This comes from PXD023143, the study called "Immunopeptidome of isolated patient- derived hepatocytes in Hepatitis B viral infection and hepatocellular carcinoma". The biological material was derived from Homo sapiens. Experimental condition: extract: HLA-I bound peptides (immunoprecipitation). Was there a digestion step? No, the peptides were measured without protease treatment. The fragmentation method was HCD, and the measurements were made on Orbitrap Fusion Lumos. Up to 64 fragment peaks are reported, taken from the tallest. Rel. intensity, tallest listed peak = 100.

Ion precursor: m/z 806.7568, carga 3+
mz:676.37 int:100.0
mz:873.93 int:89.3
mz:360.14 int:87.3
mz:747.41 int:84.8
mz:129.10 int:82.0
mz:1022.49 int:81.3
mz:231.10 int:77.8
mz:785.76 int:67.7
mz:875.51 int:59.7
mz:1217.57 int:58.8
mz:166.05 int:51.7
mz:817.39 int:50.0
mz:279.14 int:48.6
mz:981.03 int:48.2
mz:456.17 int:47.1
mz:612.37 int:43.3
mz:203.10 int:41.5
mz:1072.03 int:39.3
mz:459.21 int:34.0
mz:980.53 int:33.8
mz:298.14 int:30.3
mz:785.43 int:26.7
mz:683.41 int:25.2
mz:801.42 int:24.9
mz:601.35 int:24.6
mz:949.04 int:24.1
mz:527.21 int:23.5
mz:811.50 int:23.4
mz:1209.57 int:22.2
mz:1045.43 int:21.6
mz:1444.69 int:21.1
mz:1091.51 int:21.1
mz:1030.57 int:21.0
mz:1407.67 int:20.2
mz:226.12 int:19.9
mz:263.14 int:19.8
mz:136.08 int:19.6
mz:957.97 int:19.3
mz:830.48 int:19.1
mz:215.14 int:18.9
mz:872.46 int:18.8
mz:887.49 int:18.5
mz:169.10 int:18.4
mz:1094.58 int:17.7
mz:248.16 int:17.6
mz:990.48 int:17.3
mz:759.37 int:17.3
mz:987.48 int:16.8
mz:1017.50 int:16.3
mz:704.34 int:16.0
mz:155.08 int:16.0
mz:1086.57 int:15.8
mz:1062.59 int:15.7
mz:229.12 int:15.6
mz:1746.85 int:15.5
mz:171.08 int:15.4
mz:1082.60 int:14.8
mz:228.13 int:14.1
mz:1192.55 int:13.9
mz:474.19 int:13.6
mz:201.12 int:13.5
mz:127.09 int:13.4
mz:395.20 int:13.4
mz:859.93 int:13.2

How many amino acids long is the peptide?
Number of residues: 21.

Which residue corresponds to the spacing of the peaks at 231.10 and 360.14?
Subtraction gives 129.04, which matches the residue mass of glutamate (E) (129.04).

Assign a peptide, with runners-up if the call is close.
1) TEEVWDKTLDINVKAPALM[Oxidation]TK	0.99

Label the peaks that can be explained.
y1-H2O at 129.10 | a2 at 203.10 | b2 at 231.10 | y2 at 248.16 | b3 at 360.14 | y3 at 395.20 | b4 at 459.21 | y11(2+) at 601.35 | y6-CH4SO at 612.37 | y6 at 676.37 | y7-CH4SO at 683.41 | y7 at 747.41 | y8-CH4SO at 811.50 | y8 at 875.51 | y16(2+) at 887.49 | y17(2+) at 980.53 | y17(2+) iso1 at 981.03 | y19-CH4SO(2+) at 1062.59 | y19(2+) at 1094.58 | b10 at 1217.57 | b12 at 1444.69

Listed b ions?
b2, b3, b4, b10 and b12.